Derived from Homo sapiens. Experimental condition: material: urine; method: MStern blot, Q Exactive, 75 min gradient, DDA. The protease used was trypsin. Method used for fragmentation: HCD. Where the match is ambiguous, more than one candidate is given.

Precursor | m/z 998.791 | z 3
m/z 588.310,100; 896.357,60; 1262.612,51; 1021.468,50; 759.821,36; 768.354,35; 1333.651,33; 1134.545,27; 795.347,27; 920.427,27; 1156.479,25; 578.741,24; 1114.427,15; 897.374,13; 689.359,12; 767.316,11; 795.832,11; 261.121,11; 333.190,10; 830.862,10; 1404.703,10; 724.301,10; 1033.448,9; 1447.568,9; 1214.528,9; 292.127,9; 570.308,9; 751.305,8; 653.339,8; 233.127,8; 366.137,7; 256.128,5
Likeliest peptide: VQNHC[+57.0215]QEPYYQAAAAGALTC[+57.0215]ATPGTWK picked at isotope +1
Probability correct: 0.90
Other contenders: none close
Modifications: carbamidomethylation on C5 and carbamidomethylation on C20; Molecular formula: C130H193N37O41S2; Theoretical neutral mass: 2992.3596 Da; Share of listed intensity explained: 83%; Backbone bonds with an ion: 14 of 26; Source protein: Complement C1r subcomponent-like protein (C1RL, Q9NZP8); Protein positions: 191-217; Organism: Homo sapiens; Precursor neutral mass: 2993.351 Da (M+1 peak); Order not fixed by the main ion series: V1-Q6, P8-Y9, Y10-Q11, G16-A17, C20-A21, P23-T25, W26-K27
Annotation:
m/z 588.310,100 y5; 896.357,60 b7; 1262.612,51 y12; 1021.468,50 y9; 759.821,36 b12^2+; 768.354,35 ?; 1333.651,33 y13; 1134.545,27 y10; 795.347,27 b13^2+; 920.427,27 y8; 1156.479,25 b9; 578.741,24 b9^2+; 1114.427,15 ?; 897.374,13 ?; 689.359,12 y6; 767.316,11 b6; 795.832,11 ?; 261.121,11 PY internal; 333.190,10 y2; 830.862,10 b14^2+; 1404.703,10 y14; 724.301,10 b11^2+; 1033.448,9 ?; 1447.568,9 ?; 1214.528,9 ?; 292.127,9 YQ internal; 570.308,9 y5-H2O; 751.305,8 b12-NH3^2+; 653.339,8 ?; 233.127,8 PY-CO internal; 366.137,7 ?; 256.128,5 TPG internal